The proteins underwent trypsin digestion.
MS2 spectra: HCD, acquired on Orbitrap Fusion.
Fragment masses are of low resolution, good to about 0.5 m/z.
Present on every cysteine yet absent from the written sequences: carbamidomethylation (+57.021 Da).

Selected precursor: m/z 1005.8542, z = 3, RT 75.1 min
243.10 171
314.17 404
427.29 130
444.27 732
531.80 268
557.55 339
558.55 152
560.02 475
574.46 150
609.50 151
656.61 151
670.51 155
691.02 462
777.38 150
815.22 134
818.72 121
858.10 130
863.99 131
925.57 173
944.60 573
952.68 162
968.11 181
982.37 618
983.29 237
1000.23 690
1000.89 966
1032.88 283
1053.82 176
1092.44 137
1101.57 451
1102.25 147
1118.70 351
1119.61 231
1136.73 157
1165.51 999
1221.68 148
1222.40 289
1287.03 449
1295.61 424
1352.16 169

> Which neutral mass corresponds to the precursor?
Take the m/z, subtract 1.00728, multiply what remains by 3, and you get 3014.541 Da.

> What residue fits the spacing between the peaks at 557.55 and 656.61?
That is a gap of 99.06, so it matches valine (V) (residue mass 99.07).

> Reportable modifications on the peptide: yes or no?
Modifications to report: none.

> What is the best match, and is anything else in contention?
#1 NAGAIFLGAHTPEAIGDYVGGPNHVLPTAR | near certain

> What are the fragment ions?
243.10 -> b3, 314.17 -> b4, 427.29 -> b5, 444.27 -> y4, 557.55 -> y5, 558.55 -> y5 iso1, 560.02 -> y11^2, 574.46 -> b6, 609.50 -> y12^2, 656.61 -> y6, 670.51 -> b7-NH3, 691.02 -> y13^2, 777.38 -> y23^3 or y15^2, 818.72 -> b17^2, 863.99 -> y25^3, 925.57 -> y27^3, 944.60 -> y28^3, 952.68 -> b10, 968.11 -> y29^3, 982.37 -> y19^2, 1000.23 -> precursor-H2O^3, 1032.88 -> y20^2, 1053.82 -> b11, 1118.70 -> y11, 1119.61 -> y11 iso1, 1136.73 -> y22^2, 1165.51 -> y23^2, 1287.03 -> b26^2, 1295.61 -> y25^2, 1352.16 -> y26^2

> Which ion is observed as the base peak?
The identity of the m/z 1165.51 peak is y23^2: the last 23 residues (GAHTPEAIGDYVGGPNHVLPTAR), charge 2+.

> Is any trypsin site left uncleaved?
The peptide contains none.

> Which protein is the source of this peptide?
Histidinol dehydrogenase (hisD, A0AAX3WNW1), residues 346 to 375.